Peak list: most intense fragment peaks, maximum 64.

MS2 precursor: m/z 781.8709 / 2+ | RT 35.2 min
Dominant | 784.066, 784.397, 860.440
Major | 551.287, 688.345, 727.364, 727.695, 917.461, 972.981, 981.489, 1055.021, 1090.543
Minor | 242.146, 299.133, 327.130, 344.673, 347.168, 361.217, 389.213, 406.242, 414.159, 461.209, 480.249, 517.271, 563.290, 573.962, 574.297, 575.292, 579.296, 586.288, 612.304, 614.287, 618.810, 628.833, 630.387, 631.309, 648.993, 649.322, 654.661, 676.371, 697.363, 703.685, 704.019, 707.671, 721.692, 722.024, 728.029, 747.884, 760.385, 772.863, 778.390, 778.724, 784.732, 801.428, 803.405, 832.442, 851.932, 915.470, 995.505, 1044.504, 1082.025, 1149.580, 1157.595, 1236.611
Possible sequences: {"YYSPGYSDTLLQR": "90%"}
Formula: C71H103N17O23 | Monoisotopic mass: 1561.7413 Da | Error: -9.0 ppm | Explained intensity: 10% | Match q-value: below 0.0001 | Residues the ladder does not order: P4-G5, S7-D8, T9-R13
Peaks accounted for: 575.292: y10^2, 832.442: y7, 618.810: y11^2, 1149.580: y10, 1236.611: y11, 327.130: b2, 414.159: b3, 995.505: y8, 630.387: y5, 772.863: precursor-18^2, 299.133: a2

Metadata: Sample details: organism: Macaca fascicularis; material: sperm. Protease: trypsin. Which instrument? timsTOF Pro.